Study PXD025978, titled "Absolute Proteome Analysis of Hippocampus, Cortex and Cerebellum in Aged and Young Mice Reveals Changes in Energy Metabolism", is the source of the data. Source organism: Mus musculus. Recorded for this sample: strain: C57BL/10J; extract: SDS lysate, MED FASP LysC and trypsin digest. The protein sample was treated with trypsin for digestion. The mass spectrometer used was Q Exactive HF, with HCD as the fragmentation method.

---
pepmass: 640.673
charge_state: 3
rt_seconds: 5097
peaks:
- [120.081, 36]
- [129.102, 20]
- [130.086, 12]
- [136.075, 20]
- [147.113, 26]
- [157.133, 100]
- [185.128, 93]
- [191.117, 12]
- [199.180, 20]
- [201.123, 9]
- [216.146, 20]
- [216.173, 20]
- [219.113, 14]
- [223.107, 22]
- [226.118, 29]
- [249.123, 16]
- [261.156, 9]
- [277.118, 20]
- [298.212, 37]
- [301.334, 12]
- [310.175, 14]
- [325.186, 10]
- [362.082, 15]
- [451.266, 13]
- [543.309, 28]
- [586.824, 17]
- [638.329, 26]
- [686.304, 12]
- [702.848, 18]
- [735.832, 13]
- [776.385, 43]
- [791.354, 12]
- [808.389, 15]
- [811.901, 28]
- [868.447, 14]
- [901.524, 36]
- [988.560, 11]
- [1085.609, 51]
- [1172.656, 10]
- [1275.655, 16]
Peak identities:
imm. F 120.081
y1-H2O 129.102
y1-NH3 130.086
imm. Y 136.075
y1 147.113
a2 157.133
b2 185.128
internal AF-CO 191.117
internal AF 219.113
internal FE-CO 249.123
internal FE 277.118
b3 298.212
y2 310.175
y7^2 451.266
y9^2 543.309
y10^2 586.824
y11^2 638.329
y12^2 702.848
y13^2 776.385
y14^2 811.901
y15^2 868.447
y7 901.524
y8 988.560
y9 1085.609
y11 1275.655
Candidate peptides:
1. AILAFECSPSPPRLQYK, probability 0.99
Matched intensity: 76% | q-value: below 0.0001 | Source protein: XK-related protein 4 (Xkr4, Q5GH67) | Location: 616-632 | Order taken from the database: A1-I2, P11-Q15